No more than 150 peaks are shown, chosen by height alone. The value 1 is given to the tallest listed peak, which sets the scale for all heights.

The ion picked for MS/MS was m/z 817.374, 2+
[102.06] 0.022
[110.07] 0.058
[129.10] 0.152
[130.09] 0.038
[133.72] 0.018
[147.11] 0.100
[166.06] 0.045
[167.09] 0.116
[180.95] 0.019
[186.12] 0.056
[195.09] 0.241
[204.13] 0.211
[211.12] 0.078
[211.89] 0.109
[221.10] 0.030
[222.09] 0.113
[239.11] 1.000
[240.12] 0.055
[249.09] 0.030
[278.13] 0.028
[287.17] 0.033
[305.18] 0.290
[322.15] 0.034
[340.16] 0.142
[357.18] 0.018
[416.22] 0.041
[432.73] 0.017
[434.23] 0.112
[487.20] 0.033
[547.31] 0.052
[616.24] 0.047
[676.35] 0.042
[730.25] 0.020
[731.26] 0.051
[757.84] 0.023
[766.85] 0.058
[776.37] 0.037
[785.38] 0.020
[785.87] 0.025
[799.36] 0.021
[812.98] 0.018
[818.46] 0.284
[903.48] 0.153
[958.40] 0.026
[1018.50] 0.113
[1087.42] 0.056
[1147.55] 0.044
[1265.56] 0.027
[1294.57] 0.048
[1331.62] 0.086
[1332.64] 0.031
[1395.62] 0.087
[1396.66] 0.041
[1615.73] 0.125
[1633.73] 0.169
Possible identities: {"THTM[Oxidation]EN[Deamidated]GGIELETGK": "almost certain, 99%"}
Modifications: oxidation on M4 and deamidation on N6; Monoisotopic mass: 1632.7301 Da; Backbone bonds with an ion: 12 of 14; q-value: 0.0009; Protein's organism: Bacillus subtilis; Neutral mass: 1632.733 Da
Peak identities:
Imm-E	102.06
Imm-H	110.07
y(1)-H2O	129.10
y(1)-NH3	130.09
y(1)	147.11
y(2)-H2O	186.12
y(2)	204.13
a(2)	211.12
b(2)-H2O	221.10
b(2)	239.11
b(2) iso1	240.12
internal TM[Oxidation]	249.09
y(3)-H2O	287.17
y(3)	305.18
b(3)-H2O	322.15
b(3)	340.16
internal GGIE	357.18
y(4)-H2O	416.22
y(4)	434.23
b(4)	487.20
y(5)	547.31
b(5)	616.24
y(6)	676.35
b(6)	731.26
y(14)-H2O^2	757.84
y(14)^2	766.85
precursor-CH4SO^2	785.38
y(9)	903.48
b(9)	958.40
y(10)	1018.50
b(10)	1087.42
y(11)	1147.55
b(12)-CH4SO	1265.56
y(12)	1294.57
y(13)	1395.62
precursor	1633.73

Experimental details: Sampled organism(s): Bacillus subtilis subsp. subtilis str. 168. Sample conditions: strain: 168. Protein cleavage by trypsin. The instrument was Q Exactive.